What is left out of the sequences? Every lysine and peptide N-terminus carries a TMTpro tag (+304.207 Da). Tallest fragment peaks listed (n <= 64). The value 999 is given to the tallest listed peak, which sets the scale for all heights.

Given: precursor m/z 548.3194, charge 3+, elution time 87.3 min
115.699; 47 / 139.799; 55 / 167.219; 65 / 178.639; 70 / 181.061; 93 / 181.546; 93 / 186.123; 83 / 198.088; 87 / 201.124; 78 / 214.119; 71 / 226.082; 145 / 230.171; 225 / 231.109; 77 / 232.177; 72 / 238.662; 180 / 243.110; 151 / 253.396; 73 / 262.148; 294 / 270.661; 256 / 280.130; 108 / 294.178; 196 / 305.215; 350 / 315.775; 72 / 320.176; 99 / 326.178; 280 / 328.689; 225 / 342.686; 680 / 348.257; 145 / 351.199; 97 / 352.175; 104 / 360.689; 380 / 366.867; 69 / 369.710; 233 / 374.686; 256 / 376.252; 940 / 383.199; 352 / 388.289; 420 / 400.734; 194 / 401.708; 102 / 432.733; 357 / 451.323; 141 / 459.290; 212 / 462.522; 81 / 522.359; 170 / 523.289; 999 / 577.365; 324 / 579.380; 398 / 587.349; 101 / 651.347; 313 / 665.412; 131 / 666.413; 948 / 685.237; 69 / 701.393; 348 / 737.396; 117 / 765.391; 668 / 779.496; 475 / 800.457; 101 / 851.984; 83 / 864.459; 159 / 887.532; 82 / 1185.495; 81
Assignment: AM[Oxidation]QNVLSGKA
Confidence in the match: 99%
Competing matches: none in contention
Theoretical neutral mass: 1641.9369 Da | Explained intensity: 49% | Bonds covered: 8 of 9 | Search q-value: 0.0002 | Protein match: NADH dehydrogenase [ubiquinone] 1 alpha subcomplex subunit 2 (Ndufa2, Q9CQ75) | Protein's organism: Mus musculus | Order not fixed by the main ion series: K9-A10
Assigned peaks: 305.215 [whole tag], 348.257 [a1], 376.252 [b1], 459.290 [b2-CH4SO], 522.359 [y2], 523.289 [b2], 577.365 [internal SGK], 579.380 [y3], 587.349 [b3-CH4SO], 651.347 [b3], 666.413 [y4], 701.393 [b4-CH4SO], 737.396 [a4], 765.391 [b4], 779.496 [y5], 800.457 [b5-CH4SO], 864.459 [b5]

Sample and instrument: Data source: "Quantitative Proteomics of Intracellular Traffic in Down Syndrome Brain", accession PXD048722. Sample organism: Mus musculus. Cortex synaptic (Triton-insoluble) fraction; urea/thiourea extraction, barocycler trypsin digestion, TMTpro 16plex labelling, high-pH reversed-phase fractionation with concatenation; nanoLC C18 on Orbitrap Eclipse with FAIMS (CV -45/-60/-75), HCD MS2. Recorded for this sample: strain: Ts65Dn x B6C3F1 offspring; material: cerebral cortex synaptic fraction; extract: Triton-insoluble synaptic fraction. Proteolytic enzyme: trypsin.